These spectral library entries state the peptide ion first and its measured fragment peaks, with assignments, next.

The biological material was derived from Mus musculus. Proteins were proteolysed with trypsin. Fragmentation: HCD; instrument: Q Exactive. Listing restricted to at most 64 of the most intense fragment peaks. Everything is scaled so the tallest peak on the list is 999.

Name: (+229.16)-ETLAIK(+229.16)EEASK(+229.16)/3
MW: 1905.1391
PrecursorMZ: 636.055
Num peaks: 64
110.072 75
122.071 43
136.076 62
145.076 55
156.123 36
158.118 42
158.130 35
158.136 47
173.150 45
175.119 76
175.156 42
176.160 56
186.153 69
188.159 76
230.170 999 whole tag
248.181 36
313.244 41
331.218 114 a(1)
343.254 47
359.213 136 b(1)
376.276 443 y(1)
444.781 52
458.779 104
460.258 100 b(2)
463.306 75 y(2)
504.371 75
509.302 57
523.300 200
530.349 44
534.345 110 y(3)
565.844 36
573.344 99 b(3)
575.347 51 y(6)^2
579.842 73
580.343 93
609.359 38
614.349 97
617.455 36
621.390 253
623.352 98
630.049 96 precursor-H2O^3
630.383 141 precursor-NH3^3
631.890 42 y(7)^2
637.679 70
644.381 137 b(4)
663.386 68 y(4)
667.407 62 y(8)^2
672.910 37
686.908 52 b(8)^2
704.484 43
730.464 41
757.463 46 b(5)
774.966 39
792.428 58 y(5)
853.020 101
854.523 120
866.003 70
867.011 93
874.516 66
875.013 209
876.016 278
1591.897 36
1593.885 35
1595.901 40
Match probability: 99%

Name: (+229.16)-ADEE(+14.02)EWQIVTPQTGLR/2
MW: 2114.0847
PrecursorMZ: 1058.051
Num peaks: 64
101.071 46 imm. Q
110.072 45
115.087 84
116.071 65
120.081 51
158.093 108 y(1)-NH3
159.092 114 imm. W
173.150 46
175.119 294 y(1)
176.160 62
186.153 73
187.087 45
188.160 117
201.123 49 internal-VT
226.119 129 internal-PQ
230.170 999 whole tag
246.156 44
273.213 264 a(1)
301.208 262 b(1)
315.145 62 internal-WQ
327.167 58 internal-TPQ
344.250 72
345.225 65 y(3)
376.276 163
416.235 976 b(2)
429.245 68 y(4)-NH3
446.272 57 y(4)
463.308 164
497.274 54 internal-PQTGL
517.283 165 a(3)
545.278 453 b(3)
576.395 83
637.335 47
654.359 90 y(6)-NH3
660.341 95 a(4)
671.384 347 y(6)
675.459 57
688.335 247 b(4)
728.404 76
755.407 45 y(7)-NH3
772.432 139 y(7)
789.383 140 a(5)
817.379 491 b(5)
829.432 56
871.502 200 y(8)
886.943 77
895.455 50
975.458 103 a(6)
984.585 110 y(9)
985.586 116 y(9) 13C
1003.457 172 b(6)
1020.486 64
1036.536 69
1103.523 51 a(7)
1112.641 72 y(10)
1131.515 230 b(7)
1244.601 144 b(8)
1298.723 129 y(11)
1299.726 150 y(11) 13C
1343.667 46 b(9)
1344.664 57 b(9) 13C
1428.758 53
1959.978 82
1961.960 51
Match probability: 90%

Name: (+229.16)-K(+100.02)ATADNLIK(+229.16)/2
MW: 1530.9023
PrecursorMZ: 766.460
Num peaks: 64
110.072 80
173.150 78
175.120 39
176.160 95
184.097 78
186.153 67
188.160 79
229.167 27
229.187 21
230.170 999 whole tag
247.197 280
248.181 41
313.244 20
356.185 41
358.265 140 y(1)-H2O
359.250 22 y(1)-NH3
375.273 27
376.276 847 y(1)
416.235 23
429.303 41
430.286 173 a(1)
447.313 33
458.282 403 b(1)
459.314 24
489.360 290 y(2)
501.323 50 a(2)
529.319 165 b(2)
574.304 28
586.341 23
601.388 20
602.445 83 y(3)
612.357 28 b(3)-H2O
630.367 88 b(3)
694.441 23
699.461 39 y(4)-NH3
701.406 58 b(4)
716.437 111
716.490 201 y(4)
716.952 285
744.446 22
757.455 41 precursor-H2O^2
757.950 53 precursor-NH3^2
816.430 255 b(5)
830.458 21
831.519 57 y(5)
902.553 70 y(6)
930.474 214 b(6)
943.544 33
1003.597 77 y(7)
1015.563 47 a(7)
1043.558 120 b(7)
1056.625 32 y(8)-H2O
1074.637 149 y(8)
1156.643 61 b(8)
1273.767 22
1274.772 32
1276.774 45
1302.750 33
1356.764 20
1358.763 31
1359.775 40
1373.797 47
1374.785 113
1376.794 114
Match probability: 90%

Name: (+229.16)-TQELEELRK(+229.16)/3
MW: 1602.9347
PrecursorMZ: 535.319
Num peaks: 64
101.071 76 imm. Q
102.055 202 imm. E
110.072 205
112.087 106 imm. R-NH3
115.087 56
116.071 84
120.081 54
136.076 68
149.045 172
155.081 69
158.092 113
158.117 83
167.055 186
173.150 97
175.119 754
176.159 53
188.160 79
197.128 58
223.063 69
230.170 999 whole tag
239.095 87
241.082 64
281.051 247
299.062 992
303.223 58 a(1)
322.187 76
323.234 296 y(3)^2
331.217 100 b(1)
344.976 174
359.028 149
376.276 116 y(1)
382.265 53
386.260 76
387.755 368 y(4)^2
415.037 185
416.234 78
460.261 342
472.344 102
477.287 157
515.351 173 y(2)-NH3
520.644 61
529.317 67 precursor-H2O^3
560.324 88 a(3)
572.846 111
588.319 694 b(3)
628.434 63 y(3)-NH3
637.368 103 y(8)^2
657.376 67
673.406 79 a(4)
687.892 151
701.402 230 b(4)
714.899 92
715.406 128
715.903 172
723.411 178
723.911 412
724.416 455
724.915 564
830.445 198 b(5)
903.541 58 y(5)
959.487 156 b(6)
1289.686 88
1291.690 61
1293.698 68
Match probability: 90%
Alternative assignments: (+229.16)-TEQLEELRK(+229.16) - 5%